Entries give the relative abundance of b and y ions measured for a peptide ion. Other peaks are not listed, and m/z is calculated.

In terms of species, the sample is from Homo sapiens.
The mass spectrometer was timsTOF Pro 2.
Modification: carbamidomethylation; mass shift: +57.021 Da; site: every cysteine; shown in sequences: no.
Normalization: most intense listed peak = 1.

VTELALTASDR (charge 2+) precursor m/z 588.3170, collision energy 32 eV
201.123; 0.11 (b2)
330.166; 0.23 (b3)
377.178; 0.16 (y3)
443.250; 0.50 (b4)
448.215; 0.31 (y4)
514.287; 0.06 (b5)
549.263; 1.00 (y5)
627.371; 0.37 (b6)
662.347; 0.56 (y6)
728.419; 0.21 (b7)
733.384; 0.67 (y7)
846.468; 0.45 (y8)
975.511; 0.32 (y9)
1076.558; 0.06 (y10)

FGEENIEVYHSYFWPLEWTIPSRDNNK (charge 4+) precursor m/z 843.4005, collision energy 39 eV
415.709; 0.76 (y7++)
463.182; 0.48 (b4)
690.309; 0.84 (b6)
734.823; 0.40 (b12++)
736.878; 0.50 (y12++)
785.405; 0.79 (y13++)
830.411; 0.45 (y7)
943.496; 1.00 (y8)
1044.543; 0.48 (y9)
1359.665; 0.50 (y11)

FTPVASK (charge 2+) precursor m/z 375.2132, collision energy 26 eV
234.145; 0.65 (y2)
249.123; 0.18 (b2)
305.182; 0.81 (y3)
404.250; 0.42 (y4)
501.303; 1.00 (y5)
602.351; 0.59 (y6)

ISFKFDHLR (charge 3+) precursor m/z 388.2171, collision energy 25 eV
408.230; 1.00 (y6++)
425.262; 0.81 (y3)
481.764; 0.87 (y7++)
540.289; 0.34 (y4)
687.357; 0.49 (y5)
815.452; 0.97 (y6)
875.441; 0.15 (b7)

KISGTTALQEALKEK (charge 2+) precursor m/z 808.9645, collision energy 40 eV
276.155; 0.30 (y2)
329.218; 0.30 (b3)
386.240; 0.62 (b4)
404.250; 0.61 (y3)
487.287; 0.14 (b5)
517.334; 0.58 (y4)
588.335; 0.38 (b6)
588.372; 0.45 (y5)
659.372; 0.50 (b7)
717.414; 0.29 (y6)
772.456; 0.33 (b8)
845.473; 0.78 (y7)
900.515; 0.14 (b9)
958.557; 0.54 (y8)
1029.557; 1.00 (b10)
1029.594; 0.32 (y9)
1100.595; 0.93 (b11)
1130.642; 0.26 (y10)
1213.679; 0.33 (b12)
1231.689; 0.58 (y11)
1288.711; 0.36 (y12)
1341.774; 0.29 (b13)
1375.743; 0.97 (y13)
1488.827; 0.54 (y14)

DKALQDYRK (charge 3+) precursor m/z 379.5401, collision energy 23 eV
303.214; 0.14 (y2)
315.166; 0.17 (b3)
355.185; 0.75 (y5++)
466.277; 1.00 (y3)
581.304; 0.34 (y4)
709.363; 0.30 (y5)

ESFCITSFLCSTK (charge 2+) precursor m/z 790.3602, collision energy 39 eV
335.193; 0.35 (y3)
364.150; 0.27 (b3)
495.223; 1.00 (y4)
524.181; 0.12 (b4)
608.307; 0.15 (y5)
637.265; 0.28 (b5)
755.376; 0.77 (y6)
842.408; 0.70 (y7)
943.455; 0.60 (y8)
1056.539; 0.26 (y9)
1216.570; 0.11 (y10)
1363.638; 0.11 (y11)

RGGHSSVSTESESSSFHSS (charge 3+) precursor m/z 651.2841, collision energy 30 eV
291.641; 0.45 (b6++)
341.175; 0.70 (b7++)
477.209; 0.34 (y4)
499.736; 0.44 (b10++)
543.252; 0.79 (b11++)
564.241; 0.49 (y5)
582.274; 0.22 (b6)
651.273; 1.00 (y6)
651.289; 0.50 (b13++)
681.343; 0.24 (b7)
738.305; 0.25 (y7)
738.321; 0.26 (b15++)
768.375; 0.41 (b8)
954.380; 0.12 (y9)
1085.497; 0.31 (b11)
1271.502; 0.10 (y12)

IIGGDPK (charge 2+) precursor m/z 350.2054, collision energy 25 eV
227.175; 0.95 (b2)
244.166; 1.00 (y2)
416.214; 0.10 (y4)
473.235; 0.75 (y5)
586.320; 0.30 (y6)

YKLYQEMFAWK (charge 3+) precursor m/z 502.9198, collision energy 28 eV
333.192; 1.00 (y2)
404.229; 0.69 (y3)
405.250; 0.11 (b3)
551.298; 0.34 (y4)
696.372; 0.25 (b5)

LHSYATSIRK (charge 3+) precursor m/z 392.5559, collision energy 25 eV
251.150; 0.61 (b2)
303.214; 0.20 (y2)
503.330; 1.00 (y4)
531.788; 0.48 (y9++)
604.378; 0.88 (y5)
675.415; 0.46 (y6)
838.478; 0.64 (y7)

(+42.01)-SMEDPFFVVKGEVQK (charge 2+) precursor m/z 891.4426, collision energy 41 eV
275.171; 0.98 (y2)
374.240; 0.35 (y3)
503.282; 0.49 (y4)
505.160; 0.48 (b4)
560.304; 0.15 (y5)
602.213; 0.15 (b5)
688.399; 0.88 (y6)
749.281; 0.17 (b6)
886.536; 1.00 (y8)
896.349; 0.66 (b7)
995.418; 0.17 (b8)
1033.604; 0.17 (y9)
1277.725; 0.15 (y11)
1392.752; 0.37 (y12)